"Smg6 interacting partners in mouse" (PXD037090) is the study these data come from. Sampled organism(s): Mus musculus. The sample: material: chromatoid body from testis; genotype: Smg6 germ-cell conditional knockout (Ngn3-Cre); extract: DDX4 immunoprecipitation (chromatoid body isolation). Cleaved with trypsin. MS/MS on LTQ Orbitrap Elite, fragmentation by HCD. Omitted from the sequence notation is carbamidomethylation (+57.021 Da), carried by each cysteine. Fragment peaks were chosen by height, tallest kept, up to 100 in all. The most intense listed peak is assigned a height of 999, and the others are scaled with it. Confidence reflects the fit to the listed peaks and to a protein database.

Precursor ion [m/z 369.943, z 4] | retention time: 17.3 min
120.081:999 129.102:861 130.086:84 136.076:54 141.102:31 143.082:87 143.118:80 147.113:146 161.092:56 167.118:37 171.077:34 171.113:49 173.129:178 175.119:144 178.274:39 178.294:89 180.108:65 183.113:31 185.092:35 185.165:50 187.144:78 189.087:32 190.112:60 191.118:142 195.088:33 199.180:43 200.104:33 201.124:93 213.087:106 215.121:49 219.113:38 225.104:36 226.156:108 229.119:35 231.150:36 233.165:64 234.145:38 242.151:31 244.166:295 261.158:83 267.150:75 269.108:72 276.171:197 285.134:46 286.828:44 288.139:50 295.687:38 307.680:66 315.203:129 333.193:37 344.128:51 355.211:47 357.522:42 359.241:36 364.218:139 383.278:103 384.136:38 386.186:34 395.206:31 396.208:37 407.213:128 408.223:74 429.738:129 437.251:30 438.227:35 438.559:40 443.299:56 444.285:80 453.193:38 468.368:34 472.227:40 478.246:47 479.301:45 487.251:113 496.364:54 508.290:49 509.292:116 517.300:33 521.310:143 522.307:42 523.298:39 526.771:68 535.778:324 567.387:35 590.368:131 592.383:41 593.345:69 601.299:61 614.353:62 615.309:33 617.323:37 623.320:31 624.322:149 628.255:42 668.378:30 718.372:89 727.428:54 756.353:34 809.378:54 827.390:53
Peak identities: 147.11: y1; 244.17: y2; 315.20: y3; 443.30: y4; 590.37: y5; 295.69: y5^2; 727.43: y6; 364.22: y6^2; 429.74: y7^2; 286.83: y7^3; 487.25: y8^2; 535.78: y9^2; 357.52: y9^3; 601.30: y10^2; 276.17: b2; 407.21: b3; 129.10: y1-H2O; 130.09: y1-NH3; 226.16: y2-H2O; 478.25: y8-H2O^2; 526.77: y9-H2O^2; 344.13: int(MPD); 384.14: int(DMH); 472.23: int(KMPD); 628.26: int(PDMHF); 756.35: int(PDMHFK); 120.08: immonium F
Candidates, best first:
1. FKMPDMHFKAPK (99%)
Molecular formula: C69H105N17O15S2
Matched intensity: 51%
Bonds covered: 10 of 11
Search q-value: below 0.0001
Observed mass: 1475.743 Da
Order not shown by the fragments: F1-K2